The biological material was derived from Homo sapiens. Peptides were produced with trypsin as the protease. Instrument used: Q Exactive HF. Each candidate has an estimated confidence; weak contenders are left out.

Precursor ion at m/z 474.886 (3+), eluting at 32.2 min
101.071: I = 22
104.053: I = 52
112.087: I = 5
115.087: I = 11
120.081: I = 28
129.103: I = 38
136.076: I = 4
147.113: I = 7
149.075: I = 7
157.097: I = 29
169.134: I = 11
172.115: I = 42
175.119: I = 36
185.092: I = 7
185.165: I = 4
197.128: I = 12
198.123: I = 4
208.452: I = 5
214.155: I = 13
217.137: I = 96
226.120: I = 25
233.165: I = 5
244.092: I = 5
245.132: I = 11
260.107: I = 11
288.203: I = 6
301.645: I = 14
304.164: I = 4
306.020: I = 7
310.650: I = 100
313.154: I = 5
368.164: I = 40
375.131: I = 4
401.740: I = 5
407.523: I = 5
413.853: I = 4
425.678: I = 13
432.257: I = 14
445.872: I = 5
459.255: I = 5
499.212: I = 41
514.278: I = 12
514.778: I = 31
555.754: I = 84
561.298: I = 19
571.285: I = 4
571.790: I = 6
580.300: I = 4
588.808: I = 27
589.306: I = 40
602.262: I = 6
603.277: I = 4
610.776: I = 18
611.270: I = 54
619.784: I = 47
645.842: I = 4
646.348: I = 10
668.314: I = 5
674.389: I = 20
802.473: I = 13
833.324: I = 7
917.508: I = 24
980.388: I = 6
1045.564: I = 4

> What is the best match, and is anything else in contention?
SPQIFDDERC[Carbamidomethyl]R
Estimated probability: 99%
Other possibilities: n/a

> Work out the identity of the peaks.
[(310.65, "y4(2+)"), (555.75, "y8(2+)"), (611.27, "y9-NH3(2+)"), (619.78, "y9(2+)"), (499.21, "y7(2+)"), (368.16, "y5(2+)"), (175.12, "y1"), (157.10, "a2"), (120.08, "imm. F"), (226.12, "PQ internal"), (101.07, "imm. Q"), (610.78, "y9-H2O(2+)"), (301.65, "y4-H2O(2+)"), (425.68, "y6(2+)"), (833.32, "y6-NH3"), (185.09, "b2"), (980.39, "y7-NH3"), (112.09, "imm. R-NH3"), (668.31, "y10(2+)"), (313.15, "b3"), (445.87, "y10(3+)"), (198.12, "PQ-CO internal")]
Looks chimeric with: MIMQDKLEKER (3+, m/z 474.25): b2 245.13, y2 304.16, y3 432.26, y4 561.30, y5 674.39, y7 917.51, y8 1045.56